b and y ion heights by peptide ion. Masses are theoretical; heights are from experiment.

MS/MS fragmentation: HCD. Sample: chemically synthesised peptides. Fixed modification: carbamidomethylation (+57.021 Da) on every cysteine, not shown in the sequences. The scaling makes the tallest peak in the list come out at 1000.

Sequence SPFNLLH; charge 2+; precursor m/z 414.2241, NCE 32
156.077=1000 y(1),
185.092=160 b(2),
269.161=290 y(2),
332.160=30 b(3),
370.708=250 y(6)^2,
382.245=80 y(3),
446.203=30 b(4),
496.288=210 y(4),
559.287=20 b(5),
643.356=330 y(5),
740.409=10 y(6)

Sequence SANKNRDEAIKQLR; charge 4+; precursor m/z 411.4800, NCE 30
159.076=240 b(2),
175.119=160 y(1),
208.634=40 y(3)^2,
272.682=90 y(4)^2,
288.203=270 y(2),
329.224=80 y(5)^2,
364.742=110 y(6)^2,
393.696=70 b(7)^2,
414.902=80 y(10)^3,
416.262=860 y(3),
429.264=90 y(7)^2,
457.600=240 y(11)^3,
458.218=130 b(8)^2,
490.267=320 b(13)^3,
493.736=300 b(9)^2,
495.615=1000 y(12)^3,
519.294=420 y(13)^3,
544.357=410 y(4),
550.278=100 b(10)^2,
614.326=40 b(11)^2,
621.849=210 y(10)^2,
657.441=80 y(5),
685.897=80 y(11)^2,
915.428=30 b(8),
986.465=130 b(9),
1099.549=40 b(10)

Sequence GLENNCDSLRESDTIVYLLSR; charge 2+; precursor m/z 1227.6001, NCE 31
175.119=230 y(1),
262.151=60 y(2),
375.235=80 y(3),
488.319=100 y(4),
651.382=120 y(5),
750.451=70 y(6),
782.938=30 y(13)^2,
796.336=80 b(14)^2,
803.299=40 b(7),
826.454=1000 y(14)^2,
852.878=60 b(15)^2,
863.535=40 y(7),
883.968=40 y(15)^2,
902.413=30 b(16)^2,
963.983=40 y(16)^2,
964.583=680 y(8),
1021.005=70 y(17)^2,
1078.026=290 y(18)^2,
1079.609=40 y(9),
1159.516=50 b(10),
1166.642=120 y(10),
1288.559=50 b(11),
1295.684=130 y(11),
1490.618=400 b(13),
1803.818=50 b(16)